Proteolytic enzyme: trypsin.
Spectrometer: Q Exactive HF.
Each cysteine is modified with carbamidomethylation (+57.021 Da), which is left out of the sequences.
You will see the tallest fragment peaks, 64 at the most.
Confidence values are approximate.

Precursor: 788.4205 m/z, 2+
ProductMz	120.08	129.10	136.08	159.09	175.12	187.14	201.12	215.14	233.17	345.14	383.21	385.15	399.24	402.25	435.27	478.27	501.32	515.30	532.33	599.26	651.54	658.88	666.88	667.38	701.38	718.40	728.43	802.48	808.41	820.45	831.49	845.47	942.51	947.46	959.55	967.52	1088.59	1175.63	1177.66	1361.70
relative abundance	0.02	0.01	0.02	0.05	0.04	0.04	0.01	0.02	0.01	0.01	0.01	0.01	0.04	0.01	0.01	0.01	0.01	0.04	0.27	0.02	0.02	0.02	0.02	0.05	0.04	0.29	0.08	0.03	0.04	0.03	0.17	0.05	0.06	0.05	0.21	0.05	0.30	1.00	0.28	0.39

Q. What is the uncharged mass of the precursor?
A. It comes to 1574.826 Da, via (m/z − 1.00728) × 2.

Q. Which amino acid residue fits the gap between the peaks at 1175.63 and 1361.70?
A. For a gap of 186.07, the match is tryptophan (W), with residue mass 186.08.

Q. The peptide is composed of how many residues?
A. Peptide length = 12 residues.

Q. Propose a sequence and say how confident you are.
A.
1. TLWSEQLWPFLR (confidence 0.99)

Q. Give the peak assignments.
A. 1175.63 [y9]; 1361.70 [y10]; 1088.59 [y8]; 718.40 [y5]; 532.33 [y4]; 959.55 [y7]; 831.49 [y6]; 942.51 [y7-NH3]; 159.09 [imm(W)]; 515.30 [y4-NH3]; 175.12 [y1]; 187.14 [a2]; 701.38 [y5-NH3]; 215.14 [b2]; 120.08 [imm(F)]; 435.27 [y3]; 383.21 [b3-H2O]; 345.14 [internal-SEQ]

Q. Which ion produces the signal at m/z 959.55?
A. What appears at m/z 959.55 is y7, namely the last 7 residues (QLWPFLR), charge 1+.

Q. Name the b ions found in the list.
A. b2.

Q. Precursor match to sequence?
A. The theoretical m/z is 788.4196, which gives an error of +1.2 ppm.

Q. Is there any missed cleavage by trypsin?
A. No missed cleavages.